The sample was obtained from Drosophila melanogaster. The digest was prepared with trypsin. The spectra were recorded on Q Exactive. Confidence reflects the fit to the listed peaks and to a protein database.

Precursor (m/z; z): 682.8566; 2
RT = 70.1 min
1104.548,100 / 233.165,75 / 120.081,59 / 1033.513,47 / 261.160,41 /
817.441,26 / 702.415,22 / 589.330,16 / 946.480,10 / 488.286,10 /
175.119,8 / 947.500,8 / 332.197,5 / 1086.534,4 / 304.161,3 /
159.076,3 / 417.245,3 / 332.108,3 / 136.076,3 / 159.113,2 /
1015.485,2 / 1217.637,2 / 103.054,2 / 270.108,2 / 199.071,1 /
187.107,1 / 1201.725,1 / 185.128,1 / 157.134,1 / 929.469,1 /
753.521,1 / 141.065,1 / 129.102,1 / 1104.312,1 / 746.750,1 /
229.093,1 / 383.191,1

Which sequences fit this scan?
{"FLASEDLTALER": "99%"}

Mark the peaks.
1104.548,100 y10 / 233.165,75 a2 / 120.081,59 Imm-F / 1033.513,47 y9 / 261.160,41 b2 /
817.441,26 y7 / 702.415,22 y6 / 589.330,16 y5 / 946.480,10 y8 / 488.286,10 y4 /
175.119,8 y1 / 947.500,8 unassigned / 332.197,5 b3 / 1086.534,4 y10-H2O / 304.161,3 y2 /
159.076,3 internal-AS / 417.245,3 y3 / 332.108,3 internal-SED / 136.076,3 unassigned / 159.113,2 unassigned /
1015.485,2 unassigned / 1217.637,2 y11 / 103.054,2 unassigned / 270.108,2 unassigned / 199.071,1 unassigned /
187.107,1 unassigned / 1201.725,1 unassigned / 185.128,1 internal-LA / 157.134,1 internal-LA-CO / 929.469,1 unassigned /
753.521,1 unassigned / 141.065,1 internal-AS-H2O / 129.102,1 unassigned / 1104.312,1 unassigned / 746.750,1 unassigned /
229.093,1 unassigned / 383.191,1 unassigned

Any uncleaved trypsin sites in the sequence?
None.